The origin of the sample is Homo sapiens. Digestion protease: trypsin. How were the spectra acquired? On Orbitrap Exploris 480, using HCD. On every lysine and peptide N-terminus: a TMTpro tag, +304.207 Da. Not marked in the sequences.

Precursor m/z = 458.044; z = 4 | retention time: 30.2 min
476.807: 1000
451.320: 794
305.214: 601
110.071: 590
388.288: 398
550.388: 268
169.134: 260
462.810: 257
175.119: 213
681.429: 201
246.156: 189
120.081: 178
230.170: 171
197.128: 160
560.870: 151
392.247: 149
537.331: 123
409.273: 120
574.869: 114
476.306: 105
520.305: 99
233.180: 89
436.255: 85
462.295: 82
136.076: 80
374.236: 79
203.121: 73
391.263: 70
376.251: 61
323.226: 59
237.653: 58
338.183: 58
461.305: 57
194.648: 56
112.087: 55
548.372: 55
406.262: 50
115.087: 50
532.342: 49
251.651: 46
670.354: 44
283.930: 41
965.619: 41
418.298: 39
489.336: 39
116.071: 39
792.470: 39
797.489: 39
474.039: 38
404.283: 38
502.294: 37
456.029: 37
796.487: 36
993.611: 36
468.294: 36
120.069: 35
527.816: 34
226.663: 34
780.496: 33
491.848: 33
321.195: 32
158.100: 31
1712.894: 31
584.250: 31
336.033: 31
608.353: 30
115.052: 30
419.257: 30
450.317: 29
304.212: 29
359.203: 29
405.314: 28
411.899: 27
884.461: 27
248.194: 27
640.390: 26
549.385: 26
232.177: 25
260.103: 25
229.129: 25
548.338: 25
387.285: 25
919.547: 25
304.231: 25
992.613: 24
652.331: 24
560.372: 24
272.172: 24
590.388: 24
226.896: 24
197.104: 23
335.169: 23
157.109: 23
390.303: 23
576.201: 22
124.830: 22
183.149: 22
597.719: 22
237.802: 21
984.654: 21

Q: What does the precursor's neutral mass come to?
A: 1828.147 Da, i.e. (m/z − 1.00728) × 4.

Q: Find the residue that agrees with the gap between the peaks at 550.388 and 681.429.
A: Difference 131.041, in line with methionine (M) (residue mass 131.040).

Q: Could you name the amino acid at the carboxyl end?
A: That is lysine (K).

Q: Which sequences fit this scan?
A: SQKPVMVK (prob. 0.99)

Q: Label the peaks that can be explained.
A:
305.214,intact tag
392.247,b1
451.320,y1
468.294,b3-17(2+)
476.807,b3(2+)
502.294,b2-18
520.305,b2
550.388,y2
574.869,b5(2+)
640.390,b6(2+)
681.429,y3
780.496,y4

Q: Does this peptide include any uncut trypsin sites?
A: No.

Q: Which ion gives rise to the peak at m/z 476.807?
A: mz=476.807; ion=b3(2+); description=the first 3 residues (SQK), charge 2+